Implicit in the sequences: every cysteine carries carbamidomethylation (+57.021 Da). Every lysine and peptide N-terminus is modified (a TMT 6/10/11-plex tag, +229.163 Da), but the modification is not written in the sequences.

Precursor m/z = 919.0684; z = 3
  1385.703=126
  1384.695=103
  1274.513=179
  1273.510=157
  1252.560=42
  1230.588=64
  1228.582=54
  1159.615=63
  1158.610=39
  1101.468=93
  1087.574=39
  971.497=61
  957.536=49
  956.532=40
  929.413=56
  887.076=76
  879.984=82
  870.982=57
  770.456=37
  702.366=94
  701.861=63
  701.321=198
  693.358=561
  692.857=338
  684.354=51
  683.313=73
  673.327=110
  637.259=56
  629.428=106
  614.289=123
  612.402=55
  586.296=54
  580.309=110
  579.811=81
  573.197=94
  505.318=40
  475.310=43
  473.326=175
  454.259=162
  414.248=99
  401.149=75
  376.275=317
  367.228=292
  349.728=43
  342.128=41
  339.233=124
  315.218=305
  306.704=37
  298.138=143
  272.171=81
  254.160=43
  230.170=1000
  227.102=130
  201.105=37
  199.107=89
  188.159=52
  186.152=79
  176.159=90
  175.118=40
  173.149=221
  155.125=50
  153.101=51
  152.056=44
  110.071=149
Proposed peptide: HSCSPMGDGDPEAMEES[+79.9663]PRK (confidence 99%)
Modified residues: phosphorylation on S17 | Monoisotopic mass: 2754.1854 Da | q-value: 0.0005 | Species: Homo sapiens | Precursor neutral mass: 2754.183 Da | Residues the ladder does not order: P5-M6, G7-D8, G9-D10, P11-S17, P18-R19
Fragment annotation: 110.07 -> imm H | 199.11 -> int(PE-CO) | 227.10 -> int(PE) | 230.17 -> tag ion | 254.16 -> int(PR) | 298.14 -> int(PEA) | 306.70 -> y3-NH3++ | 315.22 -> y3++ | 339.23 -> a1 | 342.13 -> int(DPE) | 349.73 -> y4-H3PO4++ | 367.23 -> b1 | 376.28 -> y1 | 401.15 -> int(PMGD) | 414.25 -> y5-H3PO4++ | 454.26 -> b2 | 573.20 -> int(PMGDGD) | 579.81 -> y8-H3PO4++ | 580.31 -> y8-H3PO4++ iso1 | 586.30 -> a3 | 612.40 -> y3-NH3 | 614.29 -> b3 | 629.43 -> y3 | 637.26 -> b10++ | 673.33 -> a4 | 683.31 -> b4-H2O | 692.86 -> y10-H3PO4++ | 693.36 -> y10-H3PO4++ iso1 | 701.32 -> b4 | 929.41 -> b6 | 956.53 -> y6-H3PO4 | 1087.57 -> y7-H3PO4 | 1101.47 -> b8 | 1158.61 -> y8-H3PO4 | 1273.51 -> b10 | 1274.51 -> b10 iso1 | 1384.70 -> y10-H3PO4 | 1385.70 -> y10-H3PO4 iso1

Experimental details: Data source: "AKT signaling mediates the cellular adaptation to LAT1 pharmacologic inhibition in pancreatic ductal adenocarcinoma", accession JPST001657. This one is from Homo sapiens. The peptides come from proteins digested with trypsin. Instrument of acquisition: Q Exactive.